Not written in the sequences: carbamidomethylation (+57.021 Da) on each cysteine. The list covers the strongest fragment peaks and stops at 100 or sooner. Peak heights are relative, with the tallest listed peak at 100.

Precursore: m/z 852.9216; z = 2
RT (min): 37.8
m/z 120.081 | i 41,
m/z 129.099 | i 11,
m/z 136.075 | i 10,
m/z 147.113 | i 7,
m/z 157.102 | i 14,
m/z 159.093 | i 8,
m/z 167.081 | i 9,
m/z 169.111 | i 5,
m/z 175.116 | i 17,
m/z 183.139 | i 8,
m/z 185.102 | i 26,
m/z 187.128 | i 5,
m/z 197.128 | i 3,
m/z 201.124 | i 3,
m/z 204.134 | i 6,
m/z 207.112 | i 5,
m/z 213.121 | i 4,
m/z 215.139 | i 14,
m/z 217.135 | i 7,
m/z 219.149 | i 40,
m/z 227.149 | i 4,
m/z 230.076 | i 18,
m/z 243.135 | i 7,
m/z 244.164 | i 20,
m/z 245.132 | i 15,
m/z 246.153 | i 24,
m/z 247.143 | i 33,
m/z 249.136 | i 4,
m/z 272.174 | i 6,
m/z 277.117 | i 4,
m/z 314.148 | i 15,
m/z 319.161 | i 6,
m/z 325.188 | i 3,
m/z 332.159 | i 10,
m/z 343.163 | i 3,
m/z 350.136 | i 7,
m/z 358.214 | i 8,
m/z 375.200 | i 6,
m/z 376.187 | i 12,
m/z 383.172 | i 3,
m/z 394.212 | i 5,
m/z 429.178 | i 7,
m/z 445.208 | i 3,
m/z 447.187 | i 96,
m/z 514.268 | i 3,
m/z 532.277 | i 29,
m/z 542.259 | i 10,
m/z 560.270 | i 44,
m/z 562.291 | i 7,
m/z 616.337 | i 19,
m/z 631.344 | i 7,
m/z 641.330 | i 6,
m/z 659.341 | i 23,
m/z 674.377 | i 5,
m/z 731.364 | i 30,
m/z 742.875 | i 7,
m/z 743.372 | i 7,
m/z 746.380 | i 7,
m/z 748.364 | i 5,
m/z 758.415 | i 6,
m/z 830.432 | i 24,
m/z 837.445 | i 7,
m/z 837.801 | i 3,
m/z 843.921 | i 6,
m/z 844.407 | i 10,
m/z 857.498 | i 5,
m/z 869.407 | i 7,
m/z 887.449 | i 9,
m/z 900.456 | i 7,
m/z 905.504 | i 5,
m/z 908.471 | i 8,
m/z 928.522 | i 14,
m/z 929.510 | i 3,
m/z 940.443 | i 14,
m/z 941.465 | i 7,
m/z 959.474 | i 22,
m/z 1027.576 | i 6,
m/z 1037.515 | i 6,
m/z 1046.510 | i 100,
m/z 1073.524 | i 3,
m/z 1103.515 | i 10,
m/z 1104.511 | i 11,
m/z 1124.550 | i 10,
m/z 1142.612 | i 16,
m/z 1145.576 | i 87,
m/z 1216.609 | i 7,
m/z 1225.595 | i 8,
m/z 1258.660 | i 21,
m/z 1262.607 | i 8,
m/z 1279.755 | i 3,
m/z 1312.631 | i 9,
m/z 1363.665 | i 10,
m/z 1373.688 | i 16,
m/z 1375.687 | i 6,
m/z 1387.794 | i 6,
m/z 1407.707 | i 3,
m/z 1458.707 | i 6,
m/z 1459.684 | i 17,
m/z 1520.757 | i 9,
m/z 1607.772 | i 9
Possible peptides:
1. PSFDIVSEVDLQEAR, 99%
PTMs: none
Mass error: -4.7 ppm
Backbone bonds with an ion: 13 of 14
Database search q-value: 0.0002
Protein's organism: Escherichia coli
Neutral mass: 1703.829 Da
Order not fixed by the main ion series: L11-Q12
Peak annotations:
120.081 immonium F
167.081 b2-H2O
175.116 y1
246.153 y2
314.148 b3-H2O
332.159 b3
350.136 internal SFD
375.200 y3
376.187 internal FDI
429.178 b4-H2O
447.187 b4
532.277 a5
542.259 b5-H2O
560.270 b5
616.337 y5
631.344 a6
641.330 b6-H2O
659.341 b6
731.364 y6
746.380 b7
830.432 y7
843.921 parent-H2O^2+
844.407 parent-NH3^2+
941.465 y8-H2O
959.474 y8
1046.510 y9
1145.576 y10
1258.660 y11
1312.631 b12-H2O
1373.688 y12
1459.684 b13
1520.757 y13
1607.772 y14
Likely also present: EIPFLYASSAATYGGR, 2+, precursor 851.92. Ions: b2 243.135, y9 869.407, y10 940.443, y11 1103.515, y13 1363.665

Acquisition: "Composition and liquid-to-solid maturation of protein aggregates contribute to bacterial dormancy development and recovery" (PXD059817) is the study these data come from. Sample species: Escherichia coli. Experimental condition: material: cells; extract: insoluble protein aggregates (detergent-washed pellet). Digestion enzyme: trypsin. Measurements were performed with Q Exactive HF as the instrument.